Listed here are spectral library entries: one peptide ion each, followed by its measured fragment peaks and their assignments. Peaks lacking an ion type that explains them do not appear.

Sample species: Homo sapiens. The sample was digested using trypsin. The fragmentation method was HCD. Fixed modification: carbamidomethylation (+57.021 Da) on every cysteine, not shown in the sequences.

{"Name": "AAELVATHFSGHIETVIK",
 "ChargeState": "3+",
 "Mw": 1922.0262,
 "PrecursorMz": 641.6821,
 "mzs": [102.054, 110.071, 115.086, 120.080, 129.102, 130.086, 143.081, 147.112, 201.086, 215.138, 243.133, 260.196, 272.123, 310.150, 314.169, 357.214, 385.207, 551.306, 589.364, 634.340, 684.866, 702.440, 711.378, 720.384, 761.391, 769.915, 773.886, 826.458, 826.959, 881.984, 882.479, 890.984, 896.527, 926.492, 983.543, 1130.622],
 "intensities": [32, 31, 65, 11, 18, 16, 100, 39, 16, 30, 31, 24, 90, 10, 13, 8, 27, 15, 9, 37, 29, 9, 8, 70, 8, 71, 12, 40, 44, 9, 11, 45, 9, 8, 28, 26],
 "ion": ["Imm-E", "Imm-H", "a2", "Imm-F", "y1-H2O", "y1-NH3", "b2", "y1", "int AE", "int EL-CO", "int EL", "y2", "b3", "int ATH", "int AEL", "a4", "b4", "y15³⁺", "y5", "y11²⁺", "y12²⁺", "y6", "y13-H2O²⁺", "y13²⁺", "y14-NH3²⁺", "y14²⁺", "b15-H2O²⁺", "y15²⁺", "y15²⁺ 13C", "y16-H2O²⁺", "y16-NH3²⁺", "y16²⁺", "y8", "y17²⁺", "y9", "y10"]}
Reliability: 0.99